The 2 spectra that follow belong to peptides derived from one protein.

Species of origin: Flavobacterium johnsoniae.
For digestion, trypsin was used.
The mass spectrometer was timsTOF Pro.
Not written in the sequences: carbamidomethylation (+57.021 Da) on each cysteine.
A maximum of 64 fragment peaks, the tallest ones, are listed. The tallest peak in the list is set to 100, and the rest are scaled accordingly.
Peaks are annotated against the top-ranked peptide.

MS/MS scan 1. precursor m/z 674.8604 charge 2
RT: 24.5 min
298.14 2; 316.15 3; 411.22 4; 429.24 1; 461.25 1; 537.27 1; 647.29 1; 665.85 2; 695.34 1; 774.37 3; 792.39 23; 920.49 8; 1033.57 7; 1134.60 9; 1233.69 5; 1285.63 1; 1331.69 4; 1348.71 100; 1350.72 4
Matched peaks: 298.14 b3-H2O | 316.15 b3 | 411.22 b4-H2O | 429.24 b4 | 537.27 y4 | 665.85 prec-H2O^2 | 695.34 y6 | 774.37 y7-H2O | 792.39 y7 | 920.49 y8 | 1033.57 y9 | 1134.60 y10 | 1233.69 y11 | 1348.71 prec
Rank 1: DVTIKPGTFNEK
Certainty: 0.99

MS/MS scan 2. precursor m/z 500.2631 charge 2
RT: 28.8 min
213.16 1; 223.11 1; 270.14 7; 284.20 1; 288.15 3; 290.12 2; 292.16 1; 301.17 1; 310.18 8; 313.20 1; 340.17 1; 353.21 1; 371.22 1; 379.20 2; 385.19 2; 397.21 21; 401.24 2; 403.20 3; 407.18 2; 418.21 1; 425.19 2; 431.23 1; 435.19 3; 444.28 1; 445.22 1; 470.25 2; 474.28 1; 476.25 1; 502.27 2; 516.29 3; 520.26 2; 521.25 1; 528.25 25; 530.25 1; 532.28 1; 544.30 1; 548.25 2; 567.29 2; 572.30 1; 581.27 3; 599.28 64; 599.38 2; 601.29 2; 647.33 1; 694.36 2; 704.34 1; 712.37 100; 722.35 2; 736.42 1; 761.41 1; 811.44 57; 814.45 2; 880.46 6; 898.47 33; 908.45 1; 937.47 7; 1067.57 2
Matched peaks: 270.14 b3-H2O | 284.20 internal-VLA | 288.15 b3 | 290.12 internal-AMS | 292.16 y2-H2O | 310.18 y2 | 379.20 y3-H2O | 397.21 y3 | 401.24 b4 | 403.20 internal-LAMS | 528.25 y4 | 581.27 y5-H2O | 599.28 y5 | 694.36 y6-H2O | 712.37 y6 | 811.44 y7 | 880.46 y8-H2O | 898.47 y8
Rank 1: TSVLAMSYK
Certainty: 0.99

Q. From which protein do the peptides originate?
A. TonB-dependent transporter Oar-like beta-barrel domain-containing protein (Fjoh_3841, A5FD66).

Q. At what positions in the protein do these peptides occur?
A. DVTIKPGTFNEK (267-278), TSVLAMSYK (403-411).

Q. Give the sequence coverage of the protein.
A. In residues: 21 of 1105, or 2%.